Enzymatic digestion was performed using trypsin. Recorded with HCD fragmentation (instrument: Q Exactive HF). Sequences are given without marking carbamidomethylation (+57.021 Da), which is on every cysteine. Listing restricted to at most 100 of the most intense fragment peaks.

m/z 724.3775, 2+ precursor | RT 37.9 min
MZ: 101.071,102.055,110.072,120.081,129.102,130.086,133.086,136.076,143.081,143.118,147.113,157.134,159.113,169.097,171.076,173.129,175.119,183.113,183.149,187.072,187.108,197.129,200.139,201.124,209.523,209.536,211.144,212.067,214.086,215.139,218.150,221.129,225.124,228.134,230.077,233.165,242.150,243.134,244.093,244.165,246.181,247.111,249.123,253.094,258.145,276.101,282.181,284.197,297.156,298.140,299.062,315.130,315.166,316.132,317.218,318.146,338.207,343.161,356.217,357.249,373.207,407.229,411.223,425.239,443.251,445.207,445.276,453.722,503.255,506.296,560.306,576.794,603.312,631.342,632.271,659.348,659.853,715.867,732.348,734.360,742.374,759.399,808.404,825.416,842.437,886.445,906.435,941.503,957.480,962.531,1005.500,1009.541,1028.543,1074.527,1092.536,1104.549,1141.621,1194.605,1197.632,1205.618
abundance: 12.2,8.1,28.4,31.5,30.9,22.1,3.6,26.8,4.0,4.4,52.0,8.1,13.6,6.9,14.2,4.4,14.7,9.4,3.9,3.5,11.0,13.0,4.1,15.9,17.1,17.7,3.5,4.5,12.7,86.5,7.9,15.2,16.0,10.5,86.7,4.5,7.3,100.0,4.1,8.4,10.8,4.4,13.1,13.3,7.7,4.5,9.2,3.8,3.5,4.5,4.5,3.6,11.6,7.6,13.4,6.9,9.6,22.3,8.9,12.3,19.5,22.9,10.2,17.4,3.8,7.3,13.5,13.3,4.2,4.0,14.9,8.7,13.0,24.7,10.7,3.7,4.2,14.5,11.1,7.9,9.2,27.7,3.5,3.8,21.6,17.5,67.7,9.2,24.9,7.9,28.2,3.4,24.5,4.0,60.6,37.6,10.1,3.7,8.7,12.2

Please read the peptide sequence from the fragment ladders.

From precursor m/z 724.3775 and charge 2+, the neutral mass comes to 1446.740 Da.

y series, C-terminal residue first, counted from water plus a proton (19.018):
y1 147.113: +128.095 = K
y2 246.181: +99.068 = V
y3 317.218: +71.037 = A
y4 445.276: +128.058 = Q
y5 560.306: +115.030 = D
y6 631.342: +71.036 = A
y7 759.399: +128.057 = Q
y8 906.435: +147.036 = M(+15.99)
y9 1005.500: +99.065 = V
y10 1092.536: +87.036 = S
y11 1205.618: +113.082 = L/I
From: last y ion; to: whole peptide (MH+); difference: 242.13 = a gap, perhaps E + L/I, or K + N

Take a proton (1.007) as the start and read the b series from the N-terminus:
b2 243.134: +242.127 = a gap, perhaps E + L/I, or K + N
b3 356.217: +113.083 = L/I
b4 443.251: +87.034 = S

That gives <gap 242.127>LSVM[Oxidation]QADQAVK; these steps do not settle the rest. Leu and Ile weigh the same, so both are written L.

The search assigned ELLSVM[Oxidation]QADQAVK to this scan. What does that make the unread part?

EL weighs 242.127, for the gap of 242.127.
Its calculated mass is 1446.739 Da, and the precursor gives 1446.740.

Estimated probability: 0.99
Explained peaks: 101.071 Imm-Q; 102.055 a1; 129.102 y1-H2O; 130.086 y1-NH3; 147.113 y1; 159.113 int(SV-CO); 169.097 int(SV-H2O); 173.129 int(LS-CO); 183.113 int(LS-H2O); 187.072 int(AD); 187.108 int(SV); 201.124 int(LS); 215.139 a2; 225.124 b2-H2O; 243.134 b2; 244.093 int(DQ); 246.181 y2; 247.111 int(VM[Oxidation]); 276.101 int(M[Oxidation]Q); 315.130 int(QAD); 317.218 y3; 338.207 b3-H2O; 356.217 b3; 425.239 b4-H2O; 443.251 b4; 445.207 y8-NH3^2; 445.276 y4; 453.722 y8^2; 503.255 y9^2; 560.306 y5; 603.312 y11^2; 631.342 y6; 659.853 y12^2; 715.867 precursor-NH3^2; 742.374 y7-NH3; 759.399 y7; 842.437 y8-CH4SO; 906.435 y8; 941.503 y9-CH4SO; 1005.500 y9; 1028.543 y10-CH4SO; 1074.527 y10-H2O; 1092.536 y10; 1141.621 y11-CH4SO; 1205.618 y11